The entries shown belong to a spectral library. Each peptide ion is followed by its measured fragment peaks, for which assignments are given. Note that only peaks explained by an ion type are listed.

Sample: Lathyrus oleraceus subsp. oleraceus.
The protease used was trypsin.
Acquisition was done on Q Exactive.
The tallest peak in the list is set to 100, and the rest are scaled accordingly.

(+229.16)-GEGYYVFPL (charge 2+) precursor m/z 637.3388
120.081	47	imm. F
136.076	18	imm. Y
187.072	2	internal EG
217.133	5	internal FP-28
229.155	100	y2
230.170	21	whole tag
245.128	3	internal FP
259.197	3	a1
287.192	5	b1
350.132	2	internal EGY
376.224	3	y3
388.239	6	a2
416.233	14	b2
445.261	2	a3
473.256	29	b3
771.387	61	a5
799.383	79	b5
870.453	11	a6
898.451	14	b6
Probability correct: 98%

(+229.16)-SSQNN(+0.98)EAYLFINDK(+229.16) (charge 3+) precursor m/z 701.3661
120.081	39	imm. F
136.076	83	imm. Y
207.113	8	internal AY-28
217.082	5	internal N(+0.98)E-28
230.077	3	internal NN(+0.98)
230.170	61	whole tag
233.165	21	internal LF-28
235.108	5	internal AY
245.077	4	internal N(+0.98)E
249.160	7	internal YL-28
261.160	6	internal LF
277.155	4	internal YL
289.207	3	a1
317.202	9	b1
376.241	4	a2
376.275	66	y1
386.224	3	b2-18
404.234	14	b2
491.303	25	y2
504.298	9	a3
514.283	2	b3-18
532.293	33	b3
588.318	11	y3-17
605.345	83	y3
618.341	8	a4
629.310	3	b4-17
646.335	44	b4
718.429	36	y4
744.337	10	b5-17
761.362	76	b5
848.470	3	y5-17
862.411	13	a6
865.498	27	y5
872.400	3	b6-18
873.379	10	b6-17
890.405	97	b6
933.447	24	a7
943.434	3	b7-18
944.421	9	b7-17
961.442	100	b7
978.582	5	y6
1096.513	22	a8
1124.506	39	b8
1237.589	7	b9
Probability correct: 98%